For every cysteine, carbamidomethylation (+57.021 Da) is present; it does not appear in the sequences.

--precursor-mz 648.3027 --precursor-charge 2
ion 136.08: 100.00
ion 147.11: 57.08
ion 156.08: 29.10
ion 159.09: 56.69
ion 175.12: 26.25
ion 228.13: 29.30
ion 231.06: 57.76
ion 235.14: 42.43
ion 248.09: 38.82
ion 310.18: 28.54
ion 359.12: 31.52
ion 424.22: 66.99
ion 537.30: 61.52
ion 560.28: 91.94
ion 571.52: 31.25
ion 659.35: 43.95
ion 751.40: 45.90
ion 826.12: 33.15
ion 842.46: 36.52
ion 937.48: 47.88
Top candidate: DDQWDVINYK
ID confidence: 0.99
Formula: C58H82N14O20; Error: +6.1 ppm; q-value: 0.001
Annotation:
ion	m/z
immonium Y	136.08
y1	147.11
immonium W	159.09
IN internal	228.13
b2	231.06
y2	310.18
b3	359.12
y3	424.22
y4	537.30
y6	751.40
y7	937.48

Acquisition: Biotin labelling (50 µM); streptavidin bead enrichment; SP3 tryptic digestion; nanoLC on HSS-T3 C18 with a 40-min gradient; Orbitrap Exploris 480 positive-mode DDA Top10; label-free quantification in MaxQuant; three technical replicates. Recorded for this sample: organism: Plasmodium falciparum; strain: NF54; extract: streptavidin pull-down of biotinylated proteins; method: nanoLC-MS/MS Orbitrap Exploris 480 DDA positive mode. Proteins were digested with trypsin. Fragmentation method: HCD.